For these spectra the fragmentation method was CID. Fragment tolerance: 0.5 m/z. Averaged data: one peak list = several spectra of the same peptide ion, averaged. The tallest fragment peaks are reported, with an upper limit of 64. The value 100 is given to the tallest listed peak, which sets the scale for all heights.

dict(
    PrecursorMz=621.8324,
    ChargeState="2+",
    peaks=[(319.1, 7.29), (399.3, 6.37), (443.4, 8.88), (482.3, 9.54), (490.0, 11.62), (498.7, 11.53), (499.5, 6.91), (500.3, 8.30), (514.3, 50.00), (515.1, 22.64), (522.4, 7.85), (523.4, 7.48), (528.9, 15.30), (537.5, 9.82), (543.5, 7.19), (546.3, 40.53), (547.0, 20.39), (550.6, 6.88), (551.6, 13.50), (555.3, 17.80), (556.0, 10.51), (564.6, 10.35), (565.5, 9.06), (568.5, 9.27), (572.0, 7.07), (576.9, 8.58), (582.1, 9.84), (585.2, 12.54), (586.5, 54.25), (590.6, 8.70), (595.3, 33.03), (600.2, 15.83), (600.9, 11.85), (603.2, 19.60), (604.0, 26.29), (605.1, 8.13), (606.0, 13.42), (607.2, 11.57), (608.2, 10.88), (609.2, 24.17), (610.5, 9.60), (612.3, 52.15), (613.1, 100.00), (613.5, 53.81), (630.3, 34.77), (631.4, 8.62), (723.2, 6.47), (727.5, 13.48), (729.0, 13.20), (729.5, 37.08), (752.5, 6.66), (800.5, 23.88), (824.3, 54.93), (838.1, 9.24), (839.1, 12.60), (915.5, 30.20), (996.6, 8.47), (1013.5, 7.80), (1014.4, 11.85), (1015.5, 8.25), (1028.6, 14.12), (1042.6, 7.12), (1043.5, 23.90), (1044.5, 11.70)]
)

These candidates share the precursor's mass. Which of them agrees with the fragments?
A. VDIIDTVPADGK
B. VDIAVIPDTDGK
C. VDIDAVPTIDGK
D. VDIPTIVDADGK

The answer is VDIDAVPTIDGK, option C. b and y ions matched in the spectrum: 7 for A, 7 for B, 11 for C and 6 for D.

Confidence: 99%
Peak assignments: 319.1 y3+, 443.4 b4+, 514.3 b5+, 595.3 b6-H2O+, 613.1 prec-H2O++, 630.3 y6+, 631.4 y6+ isotope, 729.5 y7+, 800.5 y8+, 915.5 y9+, 1028.6 y10+